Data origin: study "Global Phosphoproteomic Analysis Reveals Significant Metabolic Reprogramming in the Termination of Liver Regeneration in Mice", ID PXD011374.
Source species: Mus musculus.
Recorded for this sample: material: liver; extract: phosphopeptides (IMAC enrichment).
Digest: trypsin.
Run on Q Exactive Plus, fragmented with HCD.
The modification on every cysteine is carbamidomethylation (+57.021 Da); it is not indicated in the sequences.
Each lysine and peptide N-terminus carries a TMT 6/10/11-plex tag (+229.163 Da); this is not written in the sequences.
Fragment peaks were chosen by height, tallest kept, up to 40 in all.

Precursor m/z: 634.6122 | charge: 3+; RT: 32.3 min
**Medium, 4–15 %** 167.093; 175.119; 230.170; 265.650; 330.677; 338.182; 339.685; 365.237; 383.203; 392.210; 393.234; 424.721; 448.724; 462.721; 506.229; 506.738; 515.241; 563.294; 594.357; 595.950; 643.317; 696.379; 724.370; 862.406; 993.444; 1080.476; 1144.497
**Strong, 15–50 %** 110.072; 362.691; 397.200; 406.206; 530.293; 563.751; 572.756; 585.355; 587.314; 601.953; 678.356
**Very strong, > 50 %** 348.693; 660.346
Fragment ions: 175.119 = y1 | 338.182 = y2 | 393.234 = b1 | 530.293 = b2 | 265.650 = b2^2 | 587.314 = b3 | 724.370 = b4 | 362.691 = b4^2 | 406.206 = b5^2 | 515.241 = b7^2 | 1144.497 = b8 | 572.756 = b8^2 | 563.294 = y5-98 | 660.346 = y6-98 | 330.677 = y6-98^2 | 862.406 = y8-98 | 993.444 = y9-98 | 1080.476 = y10-98 | 397.200 = b5-18^2 | 462.721 = b6-18^2 | 563.751 = b8-18^2 | 365.237 = a1 | 696.379 = a4 | 601.953 = parent-98^3 | 110.072 = imm. H | 230.170 = tag ion
Putative IDs:
1. YHGHSMSDPGVS[Phospho]YR [95%]
Modified residues: phosphorylation on S12 | Formula: C76[13C]4H118N22[15N]O27PS | Error: +0.9 ppm | Intensity explained: 70% | Cleavages seen: 9 of 13 | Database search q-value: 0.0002 | Protein match: Pyruvate dehydrogenase E1 component subunit alpha, somatic form, mitochondrial (Pdha1, P35486) | Order not shown by the fragments: M6-S7, P9-S12